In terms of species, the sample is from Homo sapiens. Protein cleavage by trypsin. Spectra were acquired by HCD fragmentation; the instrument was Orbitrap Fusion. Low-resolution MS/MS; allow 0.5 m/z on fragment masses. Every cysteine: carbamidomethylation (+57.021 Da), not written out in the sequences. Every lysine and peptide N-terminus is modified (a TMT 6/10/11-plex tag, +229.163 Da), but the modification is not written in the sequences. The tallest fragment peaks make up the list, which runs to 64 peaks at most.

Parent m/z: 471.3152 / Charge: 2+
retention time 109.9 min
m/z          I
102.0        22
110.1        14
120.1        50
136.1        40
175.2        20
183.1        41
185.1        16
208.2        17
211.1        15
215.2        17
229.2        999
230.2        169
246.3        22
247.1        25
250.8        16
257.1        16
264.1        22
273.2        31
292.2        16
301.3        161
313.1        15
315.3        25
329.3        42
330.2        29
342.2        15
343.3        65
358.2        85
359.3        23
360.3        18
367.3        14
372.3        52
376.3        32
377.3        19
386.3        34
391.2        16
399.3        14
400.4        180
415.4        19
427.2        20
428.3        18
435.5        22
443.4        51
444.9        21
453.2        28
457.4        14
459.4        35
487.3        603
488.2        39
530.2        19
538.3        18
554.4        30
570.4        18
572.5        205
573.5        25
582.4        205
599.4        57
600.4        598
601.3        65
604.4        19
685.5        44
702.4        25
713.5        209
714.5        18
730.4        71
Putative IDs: {"AVSILPL": "90%"}
Calculated monoisotopic mass: 940.6160 Da | Error: -0.2 ppm | Protein's organism: Homo sapiens | Peptide ends: one end was not made by the enzyme | Order not shown by the fragments: P6-L7
Annotated peaks:
y2+: 229.2
a1+: 273.2
b1+: 301.3
a2+: 372.3
b2+: 400.4
a3+: 459.4
b3+: 487.3
b3+ M+1: 488.2
a4+: 572.5
b4-H2O+: 582.4
b4+: 600.4
b4+ M+1: 601.3
a5+: 685.5
b5+: 713.5
b5+ M+1: 714.5